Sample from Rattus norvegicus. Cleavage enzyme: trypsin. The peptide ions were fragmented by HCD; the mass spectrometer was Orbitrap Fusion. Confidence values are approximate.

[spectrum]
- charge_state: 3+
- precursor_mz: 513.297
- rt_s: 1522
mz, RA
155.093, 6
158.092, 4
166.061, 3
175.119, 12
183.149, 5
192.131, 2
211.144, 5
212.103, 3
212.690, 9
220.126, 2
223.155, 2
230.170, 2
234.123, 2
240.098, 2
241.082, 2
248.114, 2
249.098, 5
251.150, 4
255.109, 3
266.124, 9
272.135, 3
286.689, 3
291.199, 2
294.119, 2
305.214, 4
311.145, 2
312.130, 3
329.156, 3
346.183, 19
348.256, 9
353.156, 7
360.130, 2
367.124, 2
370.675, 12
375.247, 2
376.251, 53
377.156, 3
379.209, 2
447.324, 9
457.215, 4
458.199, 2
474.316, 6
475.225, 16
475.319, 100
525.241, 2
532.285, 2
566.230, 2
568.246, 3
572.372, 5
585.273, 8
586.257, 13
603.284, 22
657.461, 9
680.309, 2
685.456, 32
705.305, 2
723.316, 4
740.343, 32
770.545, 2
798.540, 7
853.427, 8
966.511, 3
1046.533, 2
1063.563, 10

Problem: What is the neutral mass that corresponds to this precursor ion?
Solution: The calculation (m/z − 1.00728) × 3 returns 1536.869 Da.

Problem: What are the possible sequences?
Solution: (tmtpro)-AVPLIHQEGNR [very strong]

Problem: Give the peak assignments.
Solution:
mz,ion
475.319,b2
376.251,b1
740.343,y6
685.456,b4
603.284,y5
346.183,y3
475.225,y4
586.257,y5-NH3
370.675,y6²⁺
175.119,y1
1063.563,y9
657.461,a4
266.124,int HQ
348.256,a1
447.324,a2
585.273,y5-H2O
853.427,y7
798.540,b5
211.144,int PL
183.149,int PL-CO
572.372,b3
251.150,int IH
158.092,y1-NH3
305.214,tag ion
723.316,y6-NH3
457.215,y4-H2O
329.156,y3-NH3
966.511,y8
272.135,y2-NH3
1046.533,y9-NH3
770.545,a5
532.285,y9²⁺
458.199,y4-NH3
379.209,int IHQ
223.155,int IH-CO

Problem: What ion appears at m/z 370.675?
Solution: m/z 370.675, ion y6²⁺, the last 6 residues (HQEGNR), charge 2+.